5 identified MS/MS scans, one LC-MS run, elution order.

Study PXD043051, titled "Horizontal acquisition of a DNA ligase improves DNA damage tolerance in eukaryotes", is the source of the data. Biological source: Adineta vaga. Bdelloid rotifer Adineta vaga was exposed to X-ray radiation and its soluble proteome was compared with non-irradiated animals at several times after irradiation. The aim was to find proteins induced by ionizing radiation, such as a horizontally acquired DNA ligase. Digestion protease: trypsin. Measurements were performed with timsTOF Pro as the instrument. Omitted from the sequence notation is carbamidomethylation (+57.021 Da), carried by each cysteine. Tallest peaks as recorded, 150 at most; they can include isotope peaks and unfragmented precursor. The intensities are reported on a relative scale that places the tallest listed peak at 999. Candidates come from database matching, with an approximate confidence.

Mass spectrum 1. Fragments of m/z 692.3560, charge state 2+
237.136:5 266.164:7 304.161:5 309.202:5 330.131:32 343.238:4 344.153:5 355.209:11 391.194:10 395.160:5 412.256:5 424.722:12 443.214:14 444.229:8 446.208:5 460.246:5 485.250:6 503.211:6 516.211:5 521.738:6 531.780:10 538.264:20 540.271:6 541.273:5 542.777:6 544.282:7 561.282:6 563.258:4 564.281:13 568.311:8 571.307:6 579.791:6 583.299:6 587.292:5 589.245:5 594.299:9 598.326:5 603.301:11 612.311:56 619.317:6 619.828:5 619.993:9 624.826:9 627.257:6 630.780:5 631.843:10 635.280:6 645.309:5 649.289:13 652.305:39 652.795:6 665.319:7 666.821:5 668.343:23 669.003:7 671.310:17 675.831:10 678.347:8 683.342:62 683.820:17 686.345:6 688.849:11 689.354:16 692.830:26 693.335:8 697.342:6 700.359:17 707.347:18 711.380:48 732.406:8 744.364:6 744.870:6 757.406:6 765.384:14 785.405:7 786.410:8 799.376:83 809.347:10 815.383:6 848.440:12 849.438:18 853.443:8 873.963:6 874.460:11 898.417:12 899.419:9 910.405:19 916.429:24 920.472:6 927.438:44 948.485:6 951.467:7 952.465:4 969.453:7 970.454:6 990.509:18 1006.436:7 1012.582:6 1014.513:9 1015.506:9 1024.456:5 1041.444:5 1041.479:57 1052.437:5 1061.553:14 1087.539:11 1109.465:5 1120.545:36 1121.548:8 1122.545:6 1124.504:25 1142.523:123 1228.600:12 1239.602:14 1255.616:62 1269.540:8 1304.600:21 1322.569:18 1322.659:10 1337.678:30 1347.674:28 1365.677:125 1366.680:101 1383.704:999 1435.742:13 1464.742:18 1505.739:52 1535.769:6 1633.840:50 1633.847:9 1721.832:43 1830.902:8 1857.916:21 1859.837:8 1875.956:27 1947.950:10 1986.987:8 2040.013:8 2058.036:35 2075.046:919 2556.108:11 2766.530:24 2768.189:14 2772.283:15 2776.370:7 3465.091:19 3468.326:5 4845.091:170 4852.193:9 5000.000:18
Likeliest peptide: KLTNQFNFSER (0.90)
Intensity explained: 36% | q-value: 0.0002 | Precursor neutral mass: 1382.697 Da
Assignments: y2 (304.161); b3 (343.238); y3 (391.194); b9-H2O++ (531.780); y4 (538.264); y9-NH3++ (563.258); b5-NH3 (568.311); y5-NH3 (635.280); y5 (652.305); prec-H2O++ (683.342); b6 (732.406); y6 (799.376); y7-NH3 (910.405); y7 (927.438); y8-NH3 (1024.456); y8 (1041.479); y9-H2O (1124.504); y9 (1142.523); y10 (1255.616); prec (1383.704)

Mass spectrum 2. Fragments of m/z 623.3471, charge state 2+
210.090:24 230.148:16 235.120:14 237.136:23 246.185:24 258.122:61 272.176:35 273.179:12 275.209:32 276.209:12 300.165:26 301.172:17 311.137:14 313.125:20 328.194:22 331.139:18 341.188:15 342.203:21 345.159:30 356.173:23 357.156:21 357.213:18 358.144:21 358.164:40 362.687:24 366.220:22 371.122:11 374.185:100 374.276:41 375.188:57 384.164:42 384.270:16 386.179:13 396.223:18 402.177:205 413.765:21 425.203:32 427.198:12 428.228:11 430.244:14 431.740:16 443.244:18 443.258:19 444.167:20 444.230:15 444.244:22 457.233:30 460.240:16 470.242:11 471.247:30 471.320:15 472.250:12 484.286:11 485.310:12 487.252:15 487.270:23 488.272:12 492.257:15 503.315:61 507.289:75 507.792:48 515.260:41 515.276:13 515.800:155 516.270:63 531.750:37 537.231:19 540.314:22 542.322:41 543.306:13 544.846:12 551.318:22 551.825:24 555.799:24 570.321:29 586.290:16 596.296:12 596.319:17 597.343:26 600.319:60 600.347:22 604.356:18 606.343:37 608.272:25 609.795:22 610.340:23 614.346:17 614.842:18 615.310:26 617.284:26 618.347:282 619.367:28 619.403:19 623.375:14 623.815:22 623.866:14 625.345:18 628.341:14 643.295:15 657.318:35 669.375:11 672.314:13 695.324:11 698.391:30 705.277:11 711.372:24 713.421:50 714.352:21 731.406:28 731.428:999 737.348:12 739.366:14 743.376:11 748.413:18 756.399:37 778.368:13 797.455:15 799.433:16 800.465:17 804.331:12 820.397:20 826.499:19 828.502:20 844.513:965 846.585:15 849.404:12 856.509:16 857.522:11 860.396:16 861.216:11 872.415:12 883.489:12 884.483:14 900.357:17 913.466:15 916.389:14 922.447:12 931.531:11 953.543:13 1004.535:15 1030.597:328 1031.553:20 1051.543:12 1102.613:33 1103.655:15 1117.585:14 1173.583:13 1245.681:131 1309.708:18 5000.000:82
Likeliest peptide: GSAWIIDEVKK (0.99)
Intensity explained: 63% | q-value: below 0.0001 | Precursor neutral mass: 1244.680 Da
Assignments: int AW (258.122); y2 (275.209); int IID (342.203); y6-H2O++ (357.213); int IDE (358.164); y6++ (366.220); a4 (374.185); y3 (374.276); b4-H2O (384.164); b4 (402.177); int IIDE (471.247); int IIDE 13C (472.250); y4-H2O (485.310); a5 (487.270); a5 13C (488.272); y4 (503.315); y8-NH3++ (507.289); y8-NH3++ 13C (507.792); b5 (515.260); y8++ (515.800); y9++ (551.318); y9++ 13C (551.825); a6 (600.347); b6-H2O (610.340); prec-H2O++ (614.346); y5 (618.347); b6 (628.341); y6-H2O (713.421); y6 (731.428); b7 (743.376); y7-H2O (826.499); y7 (844.513); b8 (872.415); y8 (1030.597); prec (1245.681)

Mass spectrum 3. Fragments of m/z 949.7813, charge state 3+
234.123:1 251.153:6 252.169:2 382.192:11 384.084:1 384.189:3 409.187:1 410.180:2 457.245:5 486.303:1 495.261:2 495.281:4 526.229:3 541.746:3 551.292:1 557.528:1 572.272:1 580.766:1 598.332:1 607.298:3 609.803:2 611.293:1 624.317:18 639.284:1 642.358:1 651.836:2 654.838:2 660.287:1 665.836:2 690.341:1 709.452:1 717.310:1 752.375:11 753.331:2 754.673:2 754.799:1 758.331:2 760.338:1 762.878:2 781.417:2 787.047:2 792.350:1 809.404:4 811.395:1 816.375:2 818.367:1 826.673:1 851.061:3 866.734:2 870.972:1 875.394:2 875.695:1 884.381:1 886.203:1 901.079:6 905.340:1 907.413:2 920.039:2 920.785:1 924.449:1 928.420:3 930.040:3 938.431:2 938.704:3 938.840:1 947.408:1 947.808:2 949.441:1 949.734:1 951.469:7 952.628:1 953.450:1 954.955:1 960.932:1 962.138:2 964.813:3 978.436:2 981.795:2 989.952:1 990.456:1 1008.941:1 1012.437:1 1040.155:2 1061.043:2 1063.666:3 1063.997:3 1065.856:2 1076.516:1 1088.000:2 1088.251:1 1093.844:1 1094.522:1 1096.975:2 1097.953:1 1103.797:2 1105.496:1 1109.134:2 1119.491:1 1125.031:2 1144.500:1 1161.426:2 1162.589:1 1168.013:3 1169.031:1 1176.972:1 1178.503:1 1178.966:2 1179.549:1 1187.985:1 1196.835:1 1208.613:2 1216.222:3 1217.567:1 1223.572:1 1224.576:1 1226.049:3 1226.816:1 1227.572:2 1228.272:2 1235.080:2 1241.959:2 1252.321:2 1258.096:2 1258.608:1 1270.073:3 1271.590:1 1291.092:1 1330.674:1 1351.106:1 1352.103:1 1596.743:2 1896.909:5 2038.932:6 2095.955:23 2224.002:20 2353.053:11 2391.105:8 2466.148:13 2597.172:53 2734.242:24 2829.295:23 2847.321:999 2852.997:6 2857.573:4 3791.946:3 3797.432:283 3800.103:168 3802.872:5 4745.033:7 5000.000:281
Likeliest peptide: LHMLEQGPSTHVSCNREEGLDFYK (0.90)
Intensity explained: 56% | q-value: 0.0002 | Precursor neutral mass: 2846.322 Da
Assignments: b2 (251.153); b3 (382.192); y3 (457.245); b4 (495.281); y4 (572.272); b11-H2O++ (607.298); b5 (624.317); b12++ (665.836); b6 (752.375); b7 (809.404); b10-H2O (1076.516); b10 (1094.522); y20-H2O++ (1168.013); b23++ (1351.106); y17 (2038.932); y18 (2095.955); y19 (2224.002); y20 (2353.053); b21 (2391.105); y21 (2466.148); y22 (2597.172); y23 (2734.242); prec (2847.321)

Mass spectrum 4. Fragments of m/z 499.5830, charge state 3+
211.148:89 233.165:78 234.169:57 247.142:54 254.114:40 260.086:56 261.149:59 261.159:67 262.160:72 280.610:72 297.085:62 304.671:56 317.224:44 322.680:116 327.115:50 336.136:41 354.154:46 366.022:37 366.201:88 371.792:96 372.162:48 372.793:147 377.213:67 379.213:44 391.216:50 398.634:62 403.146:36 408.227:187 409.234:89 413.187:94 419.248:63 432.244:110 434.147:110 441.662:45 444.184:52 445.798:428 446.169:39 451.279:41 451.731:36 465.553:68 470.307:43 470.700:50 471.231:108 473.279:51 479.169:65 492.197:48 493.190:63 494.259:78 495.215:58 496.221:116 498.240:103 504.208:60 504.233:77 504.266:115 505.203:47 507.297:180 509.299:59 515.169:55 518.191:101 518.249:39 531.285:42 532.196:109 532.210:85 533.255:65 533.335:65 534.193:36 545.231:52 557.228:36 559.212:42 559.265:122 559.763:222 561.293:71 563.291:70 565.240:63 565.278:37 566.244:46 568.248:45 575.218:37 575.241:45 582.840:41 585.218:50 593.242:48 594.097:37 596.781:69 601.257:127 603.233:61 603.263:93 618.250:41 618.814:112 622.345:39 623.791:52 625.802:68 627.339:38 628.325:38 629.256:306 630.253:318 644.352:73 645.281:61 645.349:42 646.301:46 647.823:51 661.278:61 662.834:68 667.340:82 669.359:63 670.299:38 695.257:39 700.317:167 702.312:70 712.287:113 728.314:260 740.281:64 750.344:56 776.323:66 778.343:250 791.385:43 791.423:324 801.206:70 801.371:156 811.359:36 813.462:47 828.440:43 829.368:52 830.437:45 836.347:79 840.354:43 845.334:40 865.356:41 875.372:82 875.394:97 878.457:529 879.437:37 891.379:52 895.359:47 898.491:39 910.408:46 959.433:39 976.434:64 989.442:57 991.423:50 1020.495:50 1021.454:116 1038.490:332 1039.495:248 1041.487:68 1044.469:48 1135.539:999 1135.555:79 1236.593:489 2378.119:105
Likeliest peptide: FITPCSFHVFNK (0.99)
Intensity explained: 34% | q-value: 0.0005 | Precursor neutral mass: 1495.727 Da
Assignments: a2 (233.165); b2 (261.159); y5++ (322.680); y3 (408.227); y3 13C (409.234); int TPCS (446.169); int PCSF (492.197); y4 (507.297); int CSFH (532.196); y9-H2O++ (559.265); y9-NH3++ (559.763); y5-NH3 (627.339); int PCSFH (629.256); y5 (644.352); y5 13C (645.349); y6 (791.423); y7 (878.457); y8-NH3 (1021.454); y8 (1038.490); y8 13C (1039.495); y9 (1135.539); b10 (1236.593)

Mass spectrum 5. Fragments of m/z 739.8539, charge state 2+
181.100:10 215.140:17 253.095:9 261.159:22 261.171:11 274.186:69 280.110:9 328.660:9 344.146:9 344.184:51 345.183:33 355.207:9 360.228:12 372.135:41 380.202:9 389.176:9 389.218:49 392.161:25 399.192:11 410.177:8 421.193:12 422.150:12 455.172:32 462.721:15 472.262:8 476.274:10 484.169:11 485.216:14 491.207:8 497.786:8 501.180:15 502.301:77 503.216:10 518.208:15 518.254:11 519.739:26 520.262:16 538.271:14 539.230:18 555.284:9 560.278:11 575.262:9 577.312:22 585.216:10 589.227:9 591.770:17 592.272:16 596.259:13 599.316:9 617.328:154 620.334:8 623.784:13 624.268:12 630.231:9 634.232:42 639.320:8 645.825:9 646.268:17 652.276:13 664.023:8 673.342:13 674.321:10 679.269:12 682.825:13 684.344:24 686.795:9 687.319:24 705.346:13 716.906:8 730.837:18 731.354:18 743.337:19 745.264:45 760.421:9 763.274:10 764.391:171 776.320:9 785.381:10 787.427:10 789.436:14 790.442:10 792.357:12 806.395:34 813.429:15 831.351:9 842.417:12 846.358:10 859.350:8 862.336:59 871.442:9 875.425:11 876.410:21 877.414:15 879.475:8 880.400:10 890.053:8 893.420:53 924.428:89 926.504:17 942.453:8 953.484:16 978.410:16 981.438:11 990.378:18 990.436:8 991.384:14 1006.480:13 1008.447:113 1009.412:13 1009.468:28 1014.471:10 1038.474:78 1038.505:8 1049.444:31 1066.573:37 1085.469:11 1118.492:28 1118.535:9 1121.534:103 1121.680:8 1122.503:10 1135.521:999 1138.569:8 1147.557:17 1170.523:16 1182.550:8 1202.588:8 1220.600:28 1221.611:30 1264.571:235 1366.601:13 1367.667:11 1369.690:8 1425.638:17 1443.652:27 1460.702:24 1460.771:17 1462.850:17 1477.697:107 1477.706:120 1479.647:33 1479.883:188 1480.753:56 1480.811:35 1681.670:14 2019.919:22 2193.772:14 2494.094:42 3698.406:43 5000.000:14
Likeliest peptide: TIEPNCFDIDVR (0.99)
Intensity explained: 46% | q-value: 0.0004 | Precursor neutral mass: 1477.693 Da
Assignments: b2 (215.140); y2 (274.186); int DID (344.146); b3 (344.184); int PNC (372.135); y3 (389.218); int NCF (422.150); y7++ (462.721); int EPNC (501.180); y4 (502.301); y8++ (519.739); b5 (555.284); y5-H2O (599.316); y5 (617.328); y10-H2O++ (623.784); int PNCFD (634.232); y6 (764.391); y7 (924.428); y8 (1038.474); y9-NH3 (1118.492); y9 (1135.521); y10 (1264.571)